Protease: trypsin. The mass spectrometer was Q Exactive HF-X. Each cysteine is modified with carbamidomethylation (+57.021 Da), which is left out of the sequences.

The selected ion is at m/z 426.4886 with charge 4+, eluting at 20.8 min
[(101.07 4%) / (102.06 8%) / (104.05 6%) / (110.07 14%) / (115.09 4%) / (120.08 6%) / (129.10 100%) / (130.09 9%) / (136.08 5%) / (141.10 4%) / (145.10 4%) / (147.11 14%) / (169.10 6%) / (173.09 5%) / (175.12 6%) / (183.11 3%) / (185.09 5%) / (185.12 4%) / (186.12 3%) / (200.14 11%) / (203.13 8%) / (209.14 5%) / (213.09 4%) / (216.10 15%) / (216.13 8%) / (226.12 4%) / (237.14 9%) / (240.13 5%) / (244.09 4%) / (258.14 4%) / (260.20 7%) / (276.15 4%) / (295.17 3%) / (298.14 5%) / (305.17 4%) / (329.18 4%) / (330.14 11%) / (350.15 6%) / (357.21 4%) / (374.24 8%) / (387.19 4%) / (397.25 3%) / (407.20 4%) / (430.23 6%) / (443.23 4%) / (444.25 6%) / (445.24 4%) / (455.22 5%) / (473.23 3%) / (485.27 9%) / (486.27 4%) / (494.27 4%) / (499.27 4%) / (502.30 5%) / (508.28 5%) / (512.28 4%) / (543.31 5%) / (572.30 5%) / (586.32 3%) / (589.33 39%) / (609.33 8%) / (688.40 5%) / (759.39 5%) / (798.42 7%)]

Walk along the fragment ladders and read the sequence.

Since the precursor at m/z 426.4886 has charge 4+, its neutral mass is 1701.925 Da.

y ladder, read from the C-terminal end, beginning with water plus a proton (19.018):
y1 147.11: +128.09 = K
y2 260.20: +113.09 = L/I
y3 374.24: +114.04 = N
y4 502.30: +128.06 = Q
y5 589.33: +87.03 = S
y6 688.40: +99.07 = V
MH+ exceeds the last y ion by 1014.53, corresponding to an open gap

With a proton (1.007) as the starting point, the b ladder from the N-terminus reads:
b2 200.14: +199.13 = a mass that would fit A + K
b3 329.18: +129.04 = E
b4 430.23: +101.05 = T
b5 543.31: +113.08 = L/I

Across the two ladders, b 543.31 to the complement of y 688.40: 472.23 = an open gap

Partial sequence: [gap 199.13]ETL[gap 472.23]VSQNLK. L is written for L/I.

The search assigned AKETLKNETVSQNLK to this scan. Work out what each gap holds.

199.13 = AK (calculated 199.132)
472.23 = KNET (calculated 472.228)
Total: 1701.926 Da calculated, 1701.925 Da from the precursor.

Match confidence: 0.99
Fragment matches: imm Q 101.07; imm E 102.06; y1-18 129.10; y1-17 130.09; y1 147.11; b2-17 183.11; b2 200.14; y2 260.20; y5(2+) 295.17; b3 329.18; internal SQN 330.14; y3-17 357.21; y3 374.24; b4 430.23; internal SQNL 443.23; internal KNET 473.23; y4-17 485.27; b9-18(2+) 499.27; y4 502.30; b9(2+) 508.28; b5 543.31; y5-17 572.30; y5 589.33; y6 688.40